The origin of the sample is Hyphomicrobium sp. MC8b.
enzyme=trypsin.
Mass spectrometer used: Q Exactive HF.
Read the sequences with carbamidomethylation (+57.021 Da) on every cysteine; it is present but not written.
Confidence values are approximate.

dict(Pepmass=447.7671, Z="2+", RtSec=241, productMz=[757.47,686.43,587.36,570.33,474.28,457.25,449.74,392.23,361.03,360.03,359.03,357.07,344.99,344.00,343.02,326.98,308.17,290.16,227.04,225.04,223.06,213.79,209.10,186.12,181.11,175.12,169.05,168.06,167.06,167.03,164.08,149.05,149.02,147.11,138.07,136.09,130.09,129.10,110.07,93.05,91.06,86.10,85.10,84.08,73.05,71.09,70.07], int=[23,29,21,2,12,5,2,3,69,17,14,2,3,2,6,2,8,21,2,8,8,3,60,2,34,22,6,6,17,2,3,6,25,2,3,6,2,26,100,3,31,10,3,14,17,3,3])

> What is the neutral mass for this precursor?
With 1.00728 as the proton mass, (m/z − 1.00728) × 2 = 893.520 Da.

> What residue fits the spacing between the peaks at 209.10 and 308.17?
The peaks are 99.07 apart, matching valine (V) with residue mass 99.07.

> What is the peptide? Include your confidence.
HAVLGGGKR
ID confidence: 99%

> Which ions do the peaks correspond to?
84.08: imm(K-NH3), 86.10: imm(L/I), 110.07: imm(H), 175.12: y1, 181.11: a2, 186.12: int GK, 209.10: b2, 290.16: b3-H2O, 308.17: b3, 457.25: y5-NH3, 474.28: y5, 570.33: y6-NH3, 587.36: y6, 686.43: y7, 757.47: y8

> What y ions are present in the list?
y1, y5, y6, y7 and y8.

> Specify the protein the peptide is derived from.
Probable farnesyl diphosphate synthase (SAMN04488557_2768, A0A1I7NQ39, Hyphomicrobium facile), residues 57 to 65.

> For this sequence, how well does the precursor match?
Error +0.1 ppm vs. calculated m/z 447.7670.